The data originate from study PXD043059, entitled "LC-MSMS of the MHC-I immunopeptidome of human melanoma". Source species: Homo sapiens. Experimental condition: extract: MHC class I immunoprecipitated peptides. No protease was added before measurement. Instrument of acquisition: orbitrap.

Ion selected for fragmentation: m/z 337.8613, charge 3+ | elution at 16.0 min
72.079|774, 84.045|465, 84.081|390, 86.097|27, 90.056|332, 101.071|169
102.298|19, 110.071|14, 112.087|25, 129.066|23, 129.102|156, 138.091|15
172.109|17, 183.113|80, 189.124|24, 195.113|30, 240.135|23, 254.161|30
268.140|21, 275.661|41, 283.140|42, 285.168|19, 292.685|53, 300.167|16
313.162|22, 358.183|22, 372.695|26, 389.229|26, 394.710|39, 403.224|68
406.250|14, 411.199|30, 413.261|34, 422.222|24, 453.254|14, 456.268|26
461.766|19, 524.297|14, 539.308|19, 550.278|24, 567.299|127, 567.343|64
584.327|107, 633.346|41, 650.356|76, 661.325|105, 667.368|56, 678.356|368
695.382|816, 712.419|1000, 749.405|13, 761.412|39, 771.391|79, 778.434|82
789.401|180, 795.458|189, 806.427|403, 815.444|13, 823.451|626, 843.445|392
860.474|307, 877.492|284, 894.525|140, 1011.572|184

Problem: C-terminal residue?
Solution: Alanine (A)

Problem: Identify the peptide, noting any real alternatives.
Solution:
* KQRPGQQVA 0.99

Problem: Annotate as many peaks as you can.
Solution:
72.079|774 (imm(V)), 84.045|465 (imm(Q-17)), 84.081|390 (imm(K-17)), 86.097|27 (unassigned), 90.056|332 (y1), 101.071|169 (imm(Q))
102.298|19 (unassigned), 110.071|14 (unassigned), 112.087|25 (imm(R-17)), 129.066|23 (unassigned), 129.102|156 (unassigned), 138.091|15 (unassigned)
172.109|17 (unassigned), 183.113|80 (unassigned), 189.124|24 (y2), 195.113|30 (unassigned), 240.135|23 (b2-17), 254.161|30 (RP internal)
268.140|21 (unassigned), 275.661|41 (b5-17^2+), 283.140|42 (PGQ internal), 285.168|19 (QR internal), 292.685|53 (unassigned), 300.167|16 (unassigned)
313.162|22 (unassigned), 358.183|22 (unassigned), 372.695|26 (unassigned), 389.229|26 (unassigned), 394.710|39 (unassigned), 403.224|68 (b7-18^2+)
406.250|14 (unassigned), 411.199|30 (PGQQ internal), 413.261|34 (b3), 422.222|24 (unassigned), 453.254|14 (b8-17^2+), 456.268|26 (unassigned)
461.766|19 (b8^2+), 524.297|14 (unassigned), 539.308|19 (unassigned), 550.278|24 (unassigned), 567.299|127 (unassigned), 567.343|64 (b5)
584.327|107 (unassigned), 633.346|41 (unassigned), 650.356|76 (unassigned), 661.325|105 (unassigned), 667.368|56 (unassigned), 678.356|368 (b6-17)
695.382|816 (b6), 712.419|1000 (unassigned), 749.405|13 (unassigned), 761.412|39 (unassigned), 771.391|79 (unassigned), 778.434|82 (unassigned)
789.401|180 (unassigned), 795.458|189 (a7), 806.427|403 (b7-17), 815.444|13 (unassigned), 823.451|626 (b7), 843.445|392 (unassigned)
860.474|307 (unassigned), 877.492|284 (unassigned), 894.525|140 (unassigned), 1011.572|184 (precursor)

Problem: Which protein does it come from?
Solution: Cold shock domain-containing protein E1 (CSDE1, O75534), residues 496 to 504.